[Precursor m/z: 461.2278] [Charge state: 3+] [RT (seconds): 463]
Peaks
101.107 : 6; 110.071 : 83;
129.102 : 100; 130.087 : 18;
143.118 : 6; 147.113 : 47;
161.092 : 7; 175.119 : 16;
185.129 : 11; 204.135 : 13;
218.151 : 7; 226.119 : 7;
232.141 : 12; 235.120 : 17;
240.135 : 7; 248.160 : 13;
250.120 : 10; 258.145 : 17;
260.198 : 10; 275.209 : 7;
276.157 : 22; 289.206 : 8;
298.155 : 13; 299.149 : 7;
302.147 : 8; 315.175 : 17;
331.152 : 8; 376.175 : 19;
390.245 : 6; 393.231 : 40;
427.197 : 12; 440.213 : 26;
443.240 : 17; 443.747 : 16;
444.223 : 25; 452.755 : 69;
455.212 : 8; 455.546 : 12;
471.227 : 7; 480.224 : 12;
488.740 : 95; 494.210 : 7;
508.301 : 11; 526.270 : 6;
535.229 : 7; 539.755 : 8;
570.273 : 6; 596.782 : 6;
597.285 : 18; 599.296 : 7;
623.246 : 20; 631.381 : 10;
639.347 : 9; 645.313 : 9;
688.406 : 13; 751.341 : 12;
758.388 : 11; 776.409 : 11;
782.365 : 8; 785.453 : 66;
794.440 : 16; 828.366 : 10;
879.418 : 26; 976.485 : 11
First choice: KNYPPGQHGNNR, 90%
PTMs: none; Chemical formula: C58H88N22O18; Calculated monoisotopic mass: 1380.6647 Da; Matched intensity: 27%; Bonds covered: 6 of 11; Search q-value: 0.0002
Fragment matches:
  488.74 y9++
  110.07 imm. H
  440.21 y8++
  879.42 y8+
  597.29 y5+
  175.12 y1+
  480.22 y9-NH3++
  782.37 y7+
  299.15 y5++
  226.12 b2-NH3+
  570.27 y10++
  101.11 a1+

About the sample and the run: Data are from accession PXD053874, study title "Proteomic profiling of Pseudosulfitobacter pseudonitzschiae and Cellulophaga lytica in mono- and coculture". Species in the dataset: Cellulophaga lytica and Pseudosulfitobacter pseudonitzschiae. Experimental condition: material: cells from agar colonies; medium: RMAR agar (1.2% agar). Protein digestion was performed with trypsin. Fragmentation by HCD; spectra measured on Orbitrap Exploris 480.